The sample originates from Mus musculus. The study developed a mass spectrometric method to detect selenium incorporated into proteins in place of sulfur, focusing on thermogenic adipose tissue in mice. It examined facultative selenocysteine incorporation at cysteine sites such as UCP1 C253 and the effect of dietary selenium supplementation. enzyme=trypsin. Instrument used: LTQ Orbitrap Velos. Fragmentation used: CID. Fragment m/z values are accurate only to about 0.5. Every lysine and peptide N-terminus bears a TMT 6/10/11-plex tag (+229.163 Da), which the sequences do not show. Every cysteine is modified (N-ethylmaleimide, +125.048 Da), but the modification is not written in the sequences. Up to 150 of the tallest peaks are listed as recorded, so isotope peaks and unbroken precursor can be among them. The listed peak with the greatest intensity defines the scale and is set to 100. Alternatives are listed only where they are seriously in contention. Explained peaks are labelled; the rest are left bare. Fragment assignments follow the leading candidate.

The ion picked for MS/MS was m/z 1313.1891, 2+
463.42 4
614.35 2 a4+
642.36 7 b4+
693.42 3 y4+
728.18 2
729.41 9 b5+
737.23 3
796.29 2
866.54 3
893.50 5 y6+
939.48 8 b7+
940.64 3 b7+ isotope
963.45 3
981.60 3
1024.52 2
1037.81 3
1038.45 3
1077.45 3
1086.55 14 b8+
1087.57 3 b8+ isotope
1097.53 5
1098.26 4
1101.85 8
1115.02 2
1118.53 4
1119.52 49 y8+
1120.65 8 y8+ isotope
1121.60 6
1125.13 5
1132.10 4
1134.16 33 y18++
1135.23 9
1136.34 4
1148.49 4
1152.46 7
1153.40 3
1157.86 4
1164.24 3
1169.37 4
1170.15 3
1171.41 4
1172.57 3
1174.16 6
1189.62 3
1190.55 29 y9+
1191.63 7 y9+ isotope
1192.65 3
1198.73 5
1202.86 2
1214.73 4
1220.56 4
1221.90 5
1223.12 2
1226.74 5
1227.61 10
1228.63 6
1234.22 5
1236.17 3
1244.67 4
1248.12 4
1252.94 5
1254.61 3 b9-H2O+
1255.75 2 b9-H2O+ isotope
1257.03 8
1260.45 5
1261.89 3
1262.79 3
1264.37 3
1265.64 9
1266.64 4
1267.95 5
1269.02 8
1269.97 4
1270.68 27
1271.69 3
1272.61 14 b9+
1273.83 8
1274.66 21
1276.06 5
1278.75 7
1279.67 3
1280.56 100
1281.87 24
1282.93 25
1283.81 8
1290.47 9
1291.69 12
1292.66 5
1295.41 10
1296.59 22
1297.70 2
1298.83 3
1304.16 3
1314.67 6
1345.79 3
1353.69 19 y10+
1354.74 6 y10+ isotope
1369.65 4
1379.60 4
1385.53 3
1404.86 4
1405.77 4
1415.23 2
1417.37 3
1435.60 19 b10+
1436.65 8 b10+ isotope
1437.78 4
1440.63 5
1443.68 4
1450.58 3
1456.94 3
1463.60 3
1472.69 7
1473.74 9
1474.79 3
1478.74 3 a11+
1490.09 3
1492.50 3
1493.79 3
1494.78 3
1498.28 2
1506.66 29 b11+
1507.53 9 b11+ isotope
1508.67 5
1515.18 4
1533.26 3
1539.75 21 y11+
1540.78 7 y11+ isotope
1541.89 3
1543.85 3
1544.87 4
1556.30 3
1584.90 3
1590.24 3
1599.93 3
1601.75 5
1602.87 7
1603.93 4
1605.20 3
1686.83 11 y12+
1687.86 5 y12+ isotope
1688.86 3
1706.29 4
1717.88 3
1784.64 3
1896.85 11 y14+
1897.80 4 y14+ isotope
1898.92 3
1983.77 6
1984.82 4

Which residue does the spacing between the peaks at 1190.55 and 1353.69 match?
Subtraction gives 163.14, which matches the residue mass of tyrosine (Y) (163.06).

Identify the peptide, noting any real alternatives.
EPGESPIFWYAPESLTESK, very strong, 99%

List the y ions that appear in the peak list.
y4, y6, y8, y9, y10, y11, y12, y14 and y18.

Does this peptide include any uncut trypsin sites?
None.

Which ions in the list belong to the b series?
b4, b5, b7, b8, b9, b10 and b11.